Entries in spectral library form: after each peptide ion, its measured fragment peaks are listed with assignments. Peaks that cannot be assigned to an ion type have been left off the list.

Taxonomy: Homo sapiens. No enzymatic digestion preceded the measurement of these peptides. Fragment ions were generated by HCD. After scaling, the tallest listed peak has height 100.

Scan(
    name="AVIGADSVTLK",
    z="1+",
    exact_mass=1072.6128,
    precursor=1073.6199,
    mass_to_charge=[129.10, 147.11, 171.11, 242.15, 260.20, 270.15, 284.20, 288.16, 331.12, 341.22, 357.18, 361.24, 384.26, 412.26, 460.31, 527.29, 547.35, 586.32, 596.30, 614.31, 662.37, 695.37, 713.38, 733.41, 790.43, 796.42, 814.43, 903.52, 1055.60],
    int=[31, 30, 38, 16, 21, 14, 19, 22, 24, 35, 88, 100, 20, 36, 37, 43, 98, 17, 56, 65, 48, 33, 24, 18, 77, 54, 31, 56, 59],
    annotation=["y1-H2O", "y1", "b2", "int. IGA", "y2", "int. SVT-H2O", "b3", "int. SVT", "int. GADS", "b4", "int. IGAD", "y3", "a5", "b5", "y4", "b6", "y5", "a7", "b7-H2O", "b7", "y6", "b8-H2O", "b8", "y7", "y8", "b9-H2O", "b9", "y9", "precursor-H2O"]
)
How sure: 0.99

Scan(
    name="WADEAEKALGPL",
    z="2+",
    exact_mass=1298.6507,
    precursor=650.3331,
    mass_to_charge=[159.09, 229.16, 230.13, 258.12, 286.18, 373.15, 470.30, 727.43, 798.47, 901.40, 927.51, 1014.49, 1042.54, 1071.51, 1113.58],
    int=[100, 83, 74, 48, 45, 17, 21, 27, 39, 17, 20, 19, 72, 18, 40],
    annotation=["Imm-W", "y2", "a2", "b2", "y3", "b3", "y5", "y7", "y8", "b8", "y9", "b9", "y10", "b10", "y11"]
)
How sure: 0.99

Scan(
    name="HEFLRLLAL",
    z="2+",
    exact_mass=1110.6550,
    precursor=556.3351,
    mass_to_charge=[110.07, 120.08, 132.10, 185.13, 203.14, 239.11, 249.10, 261.16, 267.11, 277.12, 342.18, 390.20, 396.17, 398.73, 414.18, 417.26, 455.27, 490.79, 527.26, 546.30, 568.38, 585.41, 666.33, 683.36, 698.49, 768.45, 779.42, 796.45, 845.56, 881.54, 909.53, 956.59, 974.60],
    int=[100, 2, 5, 2, 4, 28, 5, 2, 22, 4, 13, 2, 4, 5, 4, 3, 5, 2, 2, 4, 2, 4, 5, 3, 6, 2, 3, 2, 34, 2, 2, 2, 51],
    annotation=["Imm-H", "Imm-F", "y1", "y2-H2O", "y2", "a2", "b2-H2O", "int. FL", "b2", "int. EF", "b5 2+", "int. EFL", "b3-H2O", "b6 2+", "b3", "int. FLR", "b7 2+", "b8 2+", "b4", "int. EFLR", "y5-NH3", "y5", "b5-NH3", "b5", "y6", "a6", "b6-NH3", "b6", "y7", "a7", "b7", "y8-H2O", "y8"]
)
How sure: 0.99

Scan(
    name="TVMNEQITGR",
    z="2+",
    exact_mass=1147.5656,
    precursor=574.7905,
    mass_to_charge=[173.13, 201.12, 232.14, 333.19, 446.27, 703.38, 800.40, 817.42, 931.44, 948.46],
    int=[74, 35, 6, 19, 15, 23, 5, 40, 8, 100],
    annotation=["a2", "b2", "y2", "y3", "y4", "y6", "y7-NH3", "y7", "y8-NH3", "y8"]
)
How sure: 0.99

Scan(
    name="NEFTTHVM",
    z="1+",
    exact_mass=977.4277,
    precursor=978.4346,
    mass_to_charge=[110.07, 120.08, 244.09, 340.16, 386.19, 391.16, 487.23, 492.22, 702.32, 712.31, 713.30, 730.32],
    int=[100, 24, 89, 29, 89, 65, 43, 35, 50, 61, 62, 32],
    annotation=["Imm-H", "Imm-F", "b2", "int. TTH", "y3", "b3", "y4", "b4", "a6", "b6-H2O", "b6-NH3", "b6"]
)
How sure: 0.99